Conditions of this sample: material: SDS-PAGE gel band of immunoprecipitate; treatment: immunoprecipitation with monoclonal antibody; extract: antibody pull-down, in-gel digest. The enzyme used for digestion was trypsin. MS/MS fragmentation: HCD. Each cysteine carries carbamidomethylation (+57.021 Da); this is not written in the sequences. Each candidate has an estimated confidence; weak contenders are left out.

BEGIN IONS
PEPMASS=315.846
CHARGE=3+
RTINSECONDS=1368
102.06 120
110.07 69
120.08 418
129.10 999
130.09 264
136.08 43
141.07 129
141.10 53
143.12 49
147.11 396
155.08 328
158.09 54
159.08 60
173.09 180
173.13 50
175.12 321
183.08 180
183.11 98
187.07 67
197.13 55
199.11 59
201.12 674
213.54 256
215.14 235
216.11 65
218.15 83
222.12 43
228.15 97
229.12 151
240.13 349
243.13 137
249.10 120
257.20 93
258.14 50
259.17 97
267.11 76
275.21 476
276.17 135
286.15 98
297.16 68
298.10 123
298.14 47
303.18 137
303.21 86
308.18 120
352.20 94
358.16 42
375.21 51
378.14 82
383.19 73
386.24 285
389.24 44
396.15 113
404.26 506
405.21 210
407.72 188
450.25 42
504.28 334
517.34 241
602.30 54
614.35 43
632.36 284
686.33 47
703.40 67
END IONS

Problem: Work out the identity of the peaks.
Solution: y1+ +K 147.11, y2+ +K 275.21, y4+ +LE 517.34, y4++ 259.17, y5+ +D 632.36, y6+ +A 703.40, y6++ 352.20, b2+ +LE 243.13, y1-H2O+ 129.10, y1-NH3+ 130.09, y2-H2O+ 257.20, y3-H2O+ 386.24, y5-H2O+ 614.35, y7-H2O++ 407.72, a2+ 215.14, internal DLE 358.16, imm. E 102.06

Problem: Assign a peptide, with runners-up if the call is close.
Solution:
- LEADLEKK (99%)

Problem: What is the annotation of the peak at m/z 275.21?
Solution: That's y2+ at m/z 275.21, in other words the last 2 residues (KK), charge 1+.

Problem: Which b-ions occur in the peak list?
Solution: b2.

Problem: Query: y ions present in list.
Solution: y1, y2, y4, y5 and y6.

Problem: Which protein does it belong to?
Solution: Glutamine--tRNA ligase (QARS1, P47897, Homo sapiens), residues 181 to 188.